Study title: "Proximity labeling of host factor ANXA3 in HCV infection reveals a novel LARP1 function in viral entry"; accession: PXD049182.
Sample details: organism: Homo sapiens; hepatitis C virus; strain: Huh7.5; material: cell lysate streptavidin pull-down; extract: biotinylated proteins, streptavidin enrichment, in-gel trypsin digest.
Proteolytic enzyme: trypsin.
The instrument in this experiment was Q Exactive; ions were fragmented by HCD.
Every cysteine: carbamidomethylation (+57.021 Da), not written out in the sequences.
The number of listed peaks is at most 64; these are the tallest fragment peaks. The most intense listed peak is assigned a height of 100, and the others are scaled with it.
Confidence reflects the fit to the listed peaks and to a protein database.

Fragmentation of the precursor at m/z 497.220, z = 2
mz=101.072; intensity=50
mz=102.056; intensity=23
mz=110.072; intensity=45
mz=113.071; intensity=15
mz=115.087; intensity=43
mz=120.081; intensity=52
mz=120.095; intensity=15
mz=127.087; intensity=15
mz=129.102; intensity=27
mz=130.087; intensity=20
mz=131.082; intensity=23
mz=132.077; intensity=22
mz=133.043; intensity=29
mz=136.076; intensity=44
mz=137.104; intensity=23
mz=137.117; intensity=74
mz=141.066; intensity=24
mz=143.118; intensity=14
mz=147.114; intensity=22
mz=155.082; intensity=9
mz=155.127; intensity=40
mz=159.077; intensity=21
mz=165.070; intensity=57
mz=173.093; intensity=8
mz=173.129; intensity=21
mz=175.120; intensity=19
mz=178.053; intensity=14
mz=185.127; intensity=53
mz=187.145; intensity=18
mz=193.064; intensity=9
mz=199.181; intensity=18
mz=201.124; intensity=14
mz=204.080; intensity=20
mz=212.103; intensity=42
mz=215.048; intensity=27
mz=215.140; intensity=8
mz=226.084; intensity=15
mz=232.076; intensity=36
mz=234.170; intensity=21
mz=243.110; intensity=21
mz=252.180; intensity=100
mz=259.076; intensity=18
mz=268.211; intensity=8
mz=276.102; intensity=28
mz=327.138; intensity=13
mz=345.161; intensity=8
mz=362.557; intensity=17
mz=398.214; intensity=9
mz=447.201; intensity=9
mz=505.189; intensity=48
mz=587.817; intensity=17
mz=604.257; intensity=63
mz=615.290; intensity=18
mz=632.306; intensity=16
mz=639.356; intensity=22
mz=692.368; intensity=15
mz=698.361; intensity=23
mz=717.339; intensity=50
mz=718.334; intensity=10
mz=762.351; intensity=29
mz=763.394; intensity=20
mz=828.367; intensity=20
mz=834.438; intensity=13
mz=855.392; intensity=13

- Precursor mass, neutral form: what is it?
  992.425 Da; that is (m/z − 1.00728) times 2.

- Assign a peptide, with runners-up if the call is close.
  ACFTM(+15.99)DPK(+8.01)
Estimated probability: 0.99
Alternative assignments: none in contention

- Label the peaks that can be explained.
  120.081 immonium F, 133.043 immonium C(cam), 137.117 y1-H2O, 155.127 y1, 204.080 a2, 232.076 b2, 234.170 y2-H2O, 252.180 y2, 615.290 y5, 698.361 y6-CH4SO, 762.351 y6

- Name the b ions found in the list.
  b2.